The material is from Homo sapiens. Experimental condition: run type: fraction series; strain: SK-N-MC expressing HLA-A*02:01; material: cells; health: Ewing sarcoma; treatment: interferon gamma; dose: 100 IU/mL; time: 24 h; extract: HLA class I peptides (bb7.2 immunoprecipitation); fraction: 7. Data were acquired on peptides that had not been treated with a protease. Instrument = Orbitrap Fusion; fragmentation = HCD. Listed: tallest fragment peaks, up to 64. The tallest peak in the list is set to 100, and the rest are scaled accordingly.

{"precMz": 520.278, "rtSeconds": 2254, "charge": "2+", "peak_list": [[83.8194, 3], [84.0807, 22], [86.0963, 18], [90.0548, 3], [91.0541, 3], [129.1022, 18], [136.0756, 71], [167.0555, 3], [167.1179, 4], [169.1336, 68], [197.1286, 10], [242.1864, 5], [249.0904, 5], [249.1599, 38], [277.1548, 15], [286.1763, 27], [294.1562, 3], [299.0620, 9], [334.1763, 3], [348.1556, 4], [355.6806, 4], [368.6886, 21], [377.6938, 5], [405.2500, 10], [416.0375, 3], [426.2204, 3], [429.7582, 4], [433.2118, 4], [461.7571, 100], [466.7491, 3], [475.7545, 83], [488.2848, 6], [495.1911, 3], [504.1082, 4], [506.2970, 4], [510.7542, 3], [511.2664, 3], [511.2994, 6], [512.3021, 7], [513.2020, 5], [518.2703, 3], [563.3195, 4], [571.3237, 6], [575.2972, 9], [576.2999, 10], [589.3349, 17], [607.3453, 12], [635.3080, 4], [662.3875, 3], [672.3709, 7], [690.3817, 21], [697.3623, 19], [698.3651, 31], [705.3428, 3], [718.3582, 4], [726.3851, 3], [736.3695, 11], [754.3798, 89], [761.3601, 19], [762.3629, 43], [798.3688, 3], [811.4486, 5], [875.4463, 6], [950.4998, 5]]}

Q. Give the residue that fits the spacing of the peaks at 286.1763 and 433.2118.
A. The two peaks differ by 147.0355; this matches methionine (M) with oxidation, residue mass 147.0354.

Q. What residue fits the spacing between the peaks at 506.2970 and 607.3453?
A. Here the gap is 101.0483, a match for threonine (T) with its residue mass of 101.0477.

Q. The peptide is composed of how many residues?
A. Peptide length = 9 residues.

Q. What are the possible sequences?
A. KLYTTM(ox)PVA
ID confidence: 99%

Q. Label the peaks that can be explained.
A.
- b6, 754.3798
- b8++, 475.7545
- Y immonium, 136.0756
- int(PV-CO), 169.1336
- int(LY-CO), 249.1599
- y3, 286.1763
- K-NH3 immonium, 84.0807
- b6-CH4SO, 690.3817
- b6-H2O++, 368.6886
- L/I immonium, 86.0963
- b5-H2O, 589.3349
- int(LY), 277.1548
- b5, 607.3453
- b6-H2O, 736.3695
- int(PV), 197.1286
- b3, 405.2500
- b4-H2O, 488.2848
- b6++, 377.6938
- int(YTTM(ox)), 513.2020
- b8, 950.4998
- int(TM(ox)), 249.0904
- b2, 242.1864
- b4, 506.2970
- y4, 433.2118
- y6, 635.3080
- y7, 798.3688
- a6, 726.3851
- b7++, 426.2204
- y1, 90.0548
- b8-H2O++, 466.7491

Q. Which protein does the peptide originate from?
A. Eukaryotic translation initiation factor 3 subunit L (EIF3L, Q9Y262), residues 465 to 473.

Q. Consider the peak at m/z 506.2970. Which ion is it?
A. m/z 506.2970, ion b4, the first 4 residues (KLYT), charge 1+.

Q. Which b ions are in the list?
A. b2, b3, b4, b5, b6, b7 and b8.

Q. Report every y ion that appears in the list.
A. y1, y3, y4, y6 and y7.